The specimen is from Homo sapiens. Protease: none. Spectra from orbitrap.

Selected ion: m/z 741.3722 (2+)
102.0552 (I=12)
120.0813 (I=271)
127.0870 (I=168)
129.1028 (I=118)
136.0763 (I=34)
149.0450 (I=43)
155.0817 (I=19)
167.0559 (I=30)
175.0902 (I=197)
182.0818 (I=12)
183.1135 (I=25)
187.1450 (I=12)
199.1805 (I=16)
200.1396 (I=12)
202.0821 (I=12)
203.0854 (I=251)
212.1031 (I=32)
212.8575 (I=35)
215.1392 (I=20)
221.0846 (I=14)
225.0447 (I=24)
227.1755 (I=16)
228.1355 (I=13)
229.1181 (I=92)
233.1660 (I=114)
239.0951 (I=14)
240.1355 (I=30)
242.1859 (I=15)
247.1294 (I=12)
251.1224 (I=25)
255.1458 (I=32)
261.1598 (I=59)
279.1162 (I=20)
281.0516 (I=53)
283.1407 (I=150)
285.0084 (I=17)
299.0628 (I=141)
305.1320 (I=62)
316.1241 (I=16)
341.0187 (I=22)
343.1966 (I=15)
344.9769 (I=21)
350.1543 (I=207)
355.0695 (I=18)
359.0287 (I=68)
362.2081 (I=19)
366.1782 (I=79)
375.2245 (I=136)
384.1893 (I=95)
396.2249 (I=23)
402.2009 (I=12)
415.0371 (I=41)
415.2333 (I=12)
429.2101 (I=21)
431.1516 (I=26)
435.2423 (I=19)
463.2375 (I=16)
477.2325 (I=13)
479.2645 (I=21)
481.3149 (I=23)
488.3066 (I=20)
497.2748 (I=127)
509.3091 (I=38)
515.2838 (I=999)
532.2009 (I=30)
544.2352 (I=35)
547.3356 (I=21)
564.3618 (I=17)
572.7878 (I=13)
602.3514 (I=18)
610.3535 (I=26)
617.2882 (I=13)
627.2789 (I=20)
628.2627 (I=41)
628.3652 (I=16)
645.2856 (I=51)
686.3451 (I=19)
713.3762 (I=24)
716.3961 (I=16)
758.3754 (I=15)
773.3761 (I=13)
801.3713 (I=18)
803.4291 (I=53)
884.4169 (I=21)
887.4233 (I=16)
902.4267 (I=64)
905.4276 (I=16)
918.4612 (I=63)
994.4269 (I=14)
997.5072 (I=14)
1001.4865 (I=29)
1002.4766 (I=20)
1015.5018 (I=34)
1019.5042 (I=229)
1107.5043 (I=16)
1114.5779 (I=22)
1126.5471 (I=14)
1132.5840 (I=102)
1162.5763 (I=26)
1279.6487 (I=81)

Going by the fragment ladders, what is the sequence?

Given a precursor m/z of 741.3722 and a charge of 2+, the neutral mass equals 1480.730 Da.

Series: y; read from: C-terminus; start: water plus a proton (19.018):
y2 247.1294: +228.1116 = possibly D + L/I, or E + V, or M + P
y3 375.2245: +128.0951 = K
y4 488.3066: +113.0821 = L/I
y5 602.3514: +114.0448 = N
y6 716.3961: +114.0447 = N
y7 803.4291: +87.0330 = S
y8 918.4612: +115.0321 = D
y9 1019.5042: +101.0430 = T
y10 1132.5840: +113.0798 = L/I
y11 1279.6487: +147.0647 = F
Beyond the last y ion, up to the whole peptide (MH+): 202.09 = possibly A + M, or C + V, or T + T

b ladder as read from the N-terminus, with a proton (1.007) as the base:
b2 203.0854: +202.0781 = possibly A + M, or C + V, or D + S, or T + T
b3 350.1543: +147.0689 = F
b4 463.2375: +113.0832 = L/I
b? 994.4269: +531.1894 = an unresolved gap
b? 1107.5043: +113.0774 = L/I
Remainder from the last b ion to MH+ minus water: 356.22 = an unresolved gap

Result: [202.0781]FLTDSNNLK[228.1116], incomplete where a mass is shown. I and L are not distinguished.

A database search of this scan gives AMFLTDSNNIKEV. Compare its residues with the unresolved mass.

- AM: calculated 202.078, observed 202.0781
- EV: calculated 228.111, observed 228.1116
The whole peptide comes to 1480.723 Da, against 1480.730 measured.

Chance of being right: 0.99
Peaks accounted for:
m/z 120.0813: Imm-F
m/z 203.0854: b2
m/z 1019.5042: y9
m/z 350.1543: b3
m/z 175.0902: a2
m/z 375.2245: y3
m/z 1132.5840: y10
m/z 229.1181: y2-H2O
m/z 1279.6487: y11
m/z 918.4612: y8
m/z 803.4291: y7
m/z 1001.4865: y9-H2O
m/z 431.1516: int(DSNN)
m/z 1114.5779: y10-H2O
m/z 429.2101: int(SNNI)
m/z 1002.4766: y9-NH3
m/z 488.3066: y4
m/z 362.2081: int(FLT)
m/z 435.2423: a4
m/z 602.3514: y5
m/z 1107.5043: b10
m/z 463.2375: b4
m/z 716.3961: y6
m/z 316.1241: int(SNN)
m/z 994.4269: b9
m/z 477.2325: int(FLTD)
m/z 247.1294: y2
m/z 102.0552: Imm-E